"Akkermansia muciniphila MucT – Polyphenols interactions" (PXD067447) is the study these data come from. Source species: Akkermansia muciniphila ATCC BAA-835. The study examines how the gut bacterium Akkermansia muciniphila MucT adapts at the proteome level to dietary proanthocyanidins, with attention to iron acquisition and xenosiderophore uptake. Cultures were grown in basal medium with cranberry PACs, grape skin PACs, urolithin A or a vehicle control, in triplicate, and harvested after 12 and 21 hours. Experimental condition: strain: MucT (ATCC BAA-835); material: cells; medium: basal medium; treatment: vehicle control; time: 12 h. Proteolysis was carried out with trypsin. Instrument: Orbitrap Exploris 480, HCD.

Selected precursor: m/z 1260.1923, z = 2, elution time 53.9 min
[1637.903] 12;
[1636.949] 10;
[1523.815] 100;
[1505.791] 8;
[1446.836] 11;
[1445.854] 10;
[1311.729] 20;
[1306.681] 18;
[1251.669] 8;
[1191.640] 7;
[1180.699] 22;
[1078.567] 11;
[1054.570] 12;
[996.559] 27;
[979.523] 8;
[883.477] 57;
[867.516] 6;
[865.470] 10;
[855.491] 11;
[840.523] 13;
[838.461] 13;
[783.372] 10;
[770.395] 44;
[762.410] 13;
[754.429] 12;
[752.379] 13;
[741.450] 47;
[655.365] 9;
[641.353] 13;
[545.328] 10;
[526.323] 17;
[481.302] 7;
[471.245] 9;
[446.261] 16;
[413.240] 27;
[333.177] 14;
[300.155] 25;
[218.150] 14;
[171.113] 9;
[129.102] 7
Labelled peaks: 129.102 = y1-H2O, 171.113 = b2, 218.150 = y2, 300.155 = b3, 333.177 = y3, 413.240 = b4, 446.261 = y4, 471.245 = internal ILED, 526.323 = b5, 545.328 = y5, 655.365 = b6, 741.450 = y7, 752.379 = b7-H2O, 762.410 = y14++, 770.395 = b7, 840.523 = y8, 865.470 = b8-H2O, 883.477 = b8, 996.559 = b9, 1180.699 = y11, 1251.669 = precursor-NH3++, 1311.729 = y12, 1505.791 = y14-H2O, 1523.815 = y14
Candidates:
#1 GLEILEDLLPDMPKDVPVVLDAK - 99%
Molecular formula: C114H191N25O36S
Calculated mass: 2518.3604 Da
Precursor error: +3.8 ppm
Backbone bonds with an ion: 16 of 22
Taxon: Akkermansia muciniphila
Measured neutral mass: 2518.370 Da